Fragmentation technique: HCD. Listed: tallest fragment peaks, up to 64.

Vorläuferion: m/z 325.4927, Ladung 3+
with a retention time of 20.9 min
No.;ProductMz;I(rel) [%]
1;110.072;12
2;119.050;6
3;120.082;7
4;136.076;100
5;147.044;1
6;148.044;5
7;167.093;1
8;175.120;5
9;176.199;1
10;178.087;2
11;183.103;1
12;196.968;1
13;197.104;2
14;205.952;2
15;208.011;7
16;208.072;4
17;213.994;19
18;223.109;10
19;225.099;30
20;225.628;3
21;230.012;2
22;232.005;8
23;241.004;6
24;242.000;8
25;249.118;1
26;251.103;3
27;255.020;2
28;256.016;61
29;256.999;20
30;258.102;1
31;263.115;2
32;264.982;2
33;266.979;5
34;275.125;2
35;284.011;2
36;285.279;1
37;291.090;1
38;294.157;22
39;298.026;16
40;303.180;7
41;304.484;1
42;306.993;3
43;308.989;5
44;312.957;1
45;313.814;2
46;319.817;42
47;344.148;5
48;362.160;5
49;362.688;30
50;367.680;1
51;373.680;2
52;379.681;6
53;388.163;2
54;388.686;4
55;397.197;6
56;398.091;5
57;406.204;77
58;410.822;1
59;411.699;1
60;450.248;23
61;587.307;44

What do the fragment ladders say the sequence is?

With a charge of 3+, the precursor at m/z 325.4927 amounts to 973.456 Da as a neutral molecule.

Series: y; read from: C-terminus; start: water plus a proton (19.018):
y1 175.120: +156.102 = R
y2 303.180: +128.060 = Q
y3 450.248: +147.068 = F
y4 587.307: +137.059 = H
From the last y ion to the intact peptide (MH+): 387.16 = residues left unassigned

b series, N-terminal end first, starting from the mass of a proton (1.007):
b2 251.103: +250.096 = possibly S + Y (order not shown)
b3 388.163: +137.060 = H

What the steps support is <gap 250.096>HHFQR; they leave the rest open.

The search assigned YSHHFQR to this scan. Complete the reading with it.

YS accounts for the 250.096 gap (calc. 250.095).
Its calculated mass is 973.452 Da, and the precursor gives 973.456.

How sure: 99%
Ion assignments: 175.120 (y1), 303.180 (y2), 450.248 (y3), 225.628 (y3^2), 587.307 (y4), 294.157 (y4^2), 362.688 (y5^2), 406.204 (y6^2), 251.103 (b2), 388.163 (b3), 263.115 (b4^2), 397.197 (y6-H2O^2), 223.109 (a2), 319.817 (prec-NH3^3), 197.104 (int(SH-CO)), 225.099 (int(SH)), 275.125 (int(HH)), 344.148 (int(SHH-H2O)), 362.160 (int(SHH)), 110.072 (immonium H), 120.082 (immonium F), 136.076 (immonium Y)